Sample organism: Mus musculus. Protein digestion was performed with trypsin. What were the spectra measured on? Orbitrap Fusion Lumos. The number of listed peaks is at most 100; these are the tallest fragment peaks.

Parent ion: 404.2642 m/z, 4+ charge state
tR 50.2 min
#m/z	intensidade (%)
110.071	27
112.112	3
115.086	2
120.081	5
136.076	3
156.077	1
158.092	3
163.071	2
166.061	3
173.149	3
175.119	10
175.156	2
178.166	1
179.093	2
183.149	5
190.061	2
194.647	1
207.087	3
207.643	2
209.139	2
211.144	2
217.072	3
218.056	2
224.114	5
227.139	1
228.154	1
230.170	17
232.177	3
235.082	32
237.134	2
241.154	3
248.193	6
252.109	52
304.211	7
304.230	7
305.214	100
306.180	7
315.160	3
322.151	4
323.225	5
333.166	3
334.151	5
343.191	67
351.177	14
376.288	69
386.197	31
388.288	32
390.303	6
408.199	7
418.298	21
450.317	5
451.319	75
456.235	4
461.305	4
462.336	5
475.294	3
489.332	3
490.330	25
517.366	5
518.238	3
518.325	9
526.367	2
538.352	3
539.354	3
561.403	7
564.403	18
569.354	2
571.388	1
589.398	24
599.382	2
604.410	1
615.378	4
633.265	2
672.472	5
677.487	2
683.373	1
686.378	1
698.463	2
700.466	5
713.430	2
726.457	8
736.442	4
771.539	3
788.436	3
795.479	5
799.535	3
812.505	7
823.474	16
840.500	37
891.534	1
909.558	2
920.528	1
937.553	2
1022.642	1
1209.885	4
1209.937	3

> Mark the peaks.
intact tag (305.214), y1+ (451.319), b2+ (252.109), b5+ (840.500), b2-NH3+ (235.082), Imm-H (110.071), int VGK[+304.2071] (589.398), y2+ (564.403), b5-NH3+ (823.474), b3+ (351.177), int HVGK[+304.2071] (726.457), b4+ (408.199), a5+ (812.505), a2+ (224.114), b3-NH3+ (334.151), int GK[+304.2071]PL (700.466), b3-H2O+ (333.166), b6+ (937.553), y3+ (677.487), a6+ (909.558), b6-NH3+ (920.528)

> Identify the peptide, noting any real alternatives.
NHVGK[+304.2071]PLLK[+304.2071] - very high, 99%

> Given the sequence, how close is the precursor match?
The m/z calculates to 404.2641, so the error is +0.2 ppm.

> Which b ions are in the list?
b2, b3, b4, b5 and b6.

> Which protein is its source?
Protein FAM98A (Fam98a, Q3TJZ6), residues 185 to 193 (shared; other genes: 1).

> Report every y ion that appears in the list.
y1, y2 and y3.